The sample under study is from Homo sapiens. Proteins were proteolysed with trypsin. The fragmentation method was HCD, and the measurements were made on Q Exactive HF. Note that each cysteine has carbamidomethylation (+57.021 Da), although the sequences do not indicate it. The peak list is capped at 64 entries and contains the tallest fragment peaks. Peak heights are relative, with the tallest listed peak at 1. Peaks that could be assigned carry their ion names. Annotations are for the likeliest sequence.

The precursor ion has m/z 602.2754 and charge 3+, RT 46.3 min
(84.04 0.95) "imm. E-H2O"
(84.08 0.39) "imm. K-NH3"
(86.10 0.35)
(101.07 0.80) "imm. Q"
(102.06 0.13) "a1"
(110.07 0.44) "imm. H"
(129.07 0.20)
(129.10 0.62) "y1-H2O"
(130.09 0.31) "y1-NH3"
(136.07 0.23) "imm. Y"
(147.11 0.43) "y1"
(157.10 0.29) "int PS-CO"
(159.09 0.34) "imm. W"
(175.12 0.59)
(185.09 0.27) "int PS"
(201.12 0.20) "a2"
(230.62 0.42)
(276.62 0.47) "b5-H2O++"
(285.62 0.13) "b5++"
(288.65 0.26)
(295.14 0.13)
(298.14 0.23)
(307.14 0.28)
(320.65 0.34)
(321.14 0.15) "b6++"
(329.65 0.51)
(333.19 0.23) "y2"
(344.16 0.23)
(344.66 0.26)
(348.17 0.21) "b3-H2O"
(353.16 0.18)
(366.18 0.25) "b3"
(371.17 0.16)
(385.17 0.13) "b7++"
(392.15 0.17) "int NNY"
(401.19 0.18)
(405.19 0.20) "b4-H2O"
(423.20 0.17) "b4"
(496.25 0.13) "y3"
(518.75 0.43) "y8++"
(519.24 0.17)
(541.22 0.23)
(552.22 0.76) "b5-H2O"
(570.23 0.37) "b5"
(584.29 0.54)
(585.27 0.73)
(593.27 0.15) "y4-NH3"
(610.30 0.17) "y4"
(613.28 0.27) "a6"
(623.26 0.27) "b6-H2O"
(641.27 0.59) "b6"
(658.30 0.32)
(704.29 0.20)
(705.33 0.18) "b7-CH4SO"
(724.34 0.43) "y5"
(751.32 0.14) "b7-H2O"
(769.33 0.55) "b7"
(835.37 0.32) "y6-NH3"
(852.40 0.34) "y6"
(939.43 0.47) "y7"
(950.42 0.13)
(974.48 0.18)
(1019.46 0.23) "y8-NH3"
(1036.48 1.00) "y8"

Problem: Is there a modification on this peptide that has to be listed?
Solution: The answer is yes: oxidation on M5.

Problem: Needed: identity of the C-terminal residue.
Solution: Lysine, i.e. K.

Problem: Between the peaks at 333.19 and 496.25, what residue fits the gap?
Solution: With a residue mass of 163.06, tyrosine (Y) matches the gap of 163.06.

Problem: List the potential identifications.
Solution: EVHGM(ox)AQPSQNNYWK
Estimated confidence: confident
Alternatives: none

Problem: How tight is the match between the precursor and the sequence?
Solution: The m/z should be 602.2739 in theory, so the error is +2.5 ppm.

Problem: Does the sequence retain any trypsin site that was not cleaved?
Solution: Zero missed sites.

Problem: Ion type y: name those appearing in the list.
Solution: y1, y2, y3, y4, y5, y6, y7 and y8.